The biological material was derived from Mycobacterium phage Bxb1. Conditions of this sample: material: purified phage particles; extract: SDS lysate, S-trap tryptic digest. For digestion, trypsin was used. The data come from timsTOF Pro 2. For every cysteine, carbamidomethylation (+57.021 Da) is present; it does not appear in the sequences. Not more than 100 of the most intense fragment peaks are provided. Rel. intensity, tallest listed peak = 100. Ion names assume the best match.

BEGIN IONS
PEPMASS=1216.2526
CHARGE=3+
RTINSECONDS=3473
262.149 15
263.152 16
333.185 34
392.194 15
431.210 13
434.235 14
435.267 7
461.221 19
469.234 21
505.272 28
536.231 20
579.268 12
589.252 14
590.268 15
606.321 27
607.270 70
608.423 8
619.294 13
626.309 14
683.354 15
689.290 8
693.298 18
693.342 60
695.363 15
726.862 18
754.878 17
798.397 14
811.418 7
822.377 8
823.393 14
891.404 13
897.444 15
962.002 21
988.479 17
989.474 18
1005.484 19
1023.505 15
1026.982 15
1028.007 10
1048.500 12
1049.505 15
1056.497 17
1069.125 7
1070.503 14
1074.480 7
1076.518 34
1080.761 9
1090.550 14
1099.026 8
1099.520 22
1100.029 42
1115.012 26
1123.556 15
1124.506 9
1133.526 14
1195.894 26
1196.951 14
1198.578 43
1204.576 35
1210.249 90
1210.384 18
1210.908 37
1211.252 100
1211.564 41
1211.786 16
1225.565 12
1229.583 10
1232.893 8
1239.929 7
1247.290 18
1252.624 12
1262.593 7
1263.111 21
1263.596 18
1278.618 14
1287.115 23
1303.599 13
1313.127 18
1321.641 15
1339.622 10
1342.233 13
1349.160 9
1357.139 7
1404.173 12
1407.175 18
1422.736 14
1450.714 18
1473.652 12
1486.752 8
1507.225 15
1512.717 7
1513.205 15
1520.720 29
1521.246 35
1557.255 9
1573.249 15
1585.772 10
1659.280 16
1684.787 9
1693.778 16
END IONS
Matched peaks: 262.149 (y2 +SR), 333.185 (y3 +A), 434.235 (y4 +T), 505.272 (y5 +A), 606.321 (y6 +T), 693.342 (y7 +S), 1123.556 (y11), 626.309 (y12 2+ +Q), 754.878 (y15 2+ +SGL), 811.418 (y16 2+ +L), 897.444 (y18 2+ +GD), 1026.982 (y20 2+ +MQ), 1070.503 (y21 2+ +S), 1099.026 (y22 2+ +G), 1321.641 (y26 2+), 1520.720 (y30 2+), 536.231 (b5), 607.270 (b6 +A), 1005.484 (b10), 1076.518 (b11 +A), 1450.714 (b14 +FNL), 1313.127 (y26-NH3 2+), 589.252 (b6-H2O), 1210.249 (p-H2O 3+), 431.210 (int(TSLE))
Match: ETFGTAPTSLAFNLGSMQGDLSGLQTSLESTATASR, firm, 99%
Mass error: -3.0 ppm; Matched intensity: 33%; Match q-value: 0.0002; Protein: Tapemeasure protein (22, Q9B099); Residues: 602-637; Protein's organism: Mycobacterium phage; Precursor neutral mass: 3645.736 Da; Stretches of unproven order: E1-T5, P7-L10, F12-L14, M17-Q18, G19-D20, S22-L24, T26-E29, S35-R36